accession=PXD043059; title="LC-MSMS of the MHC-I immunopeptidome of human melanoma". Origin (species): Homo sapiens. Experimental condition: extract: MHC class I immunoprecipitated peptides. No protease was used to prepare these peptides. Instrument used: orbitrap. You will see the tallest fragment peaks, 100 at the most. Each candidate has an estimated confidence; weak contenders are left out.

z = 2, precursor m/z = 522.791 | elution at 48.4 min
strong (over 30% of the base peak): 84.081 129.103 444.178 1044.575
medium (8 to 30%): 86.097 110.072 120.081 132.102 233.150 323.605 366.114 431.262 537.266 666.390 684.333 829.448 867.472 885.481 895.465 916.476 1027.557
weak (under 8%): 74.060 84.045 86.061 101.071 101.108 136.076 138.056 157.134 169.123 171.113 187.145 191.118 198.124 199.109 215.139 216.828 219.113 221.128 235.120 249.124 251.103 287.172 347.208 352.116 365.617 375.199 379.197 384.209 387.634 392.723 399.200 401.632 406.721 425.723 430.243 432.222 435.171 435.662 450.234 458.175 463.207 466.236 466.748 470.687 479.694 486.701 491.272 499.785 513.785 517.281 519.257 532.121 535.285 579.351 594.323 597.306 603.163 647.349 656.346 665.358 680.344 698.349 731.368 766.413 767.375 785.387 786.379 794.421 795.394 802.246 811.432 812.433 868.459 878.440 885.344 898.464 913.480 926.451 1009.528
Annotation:
y1 132.102
y2 233.150
y5 579.351
y6 666.390
y7 829.448
y8 916.476
b3 379.197
b4 466.236
b5 594.323
b6 665.358
b7 812.433
b7 2+ 406.721
b8 913.480
y2-H2O 215.139
y7-H2O 811.432
y8-H2O 898.464
y8-NH3 2+ 450.234
b2-H2O 198.124
b2-NH3 199.109
b6-H2O 647.349
b7-H2O 794.421
b7-NH3 795.394
b8-H2O 895.465
a1 101.108
a8 885.481
precursor-H2O 2+ 513.785
precursor 1044.575
int SKA 287.172
int KAF 347.208
imm. T 74.060
imm. K-NH3 84.081
imm. L/I 86.097
imm. F 120.081
imm. Y 136.076
Interpretation: KSYSKAFTL - 0.99
PTMs: none
Theoretical neutral mass: 1043.5651 Da
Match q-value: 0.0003
Precursor neutral mass: 1043.567 Da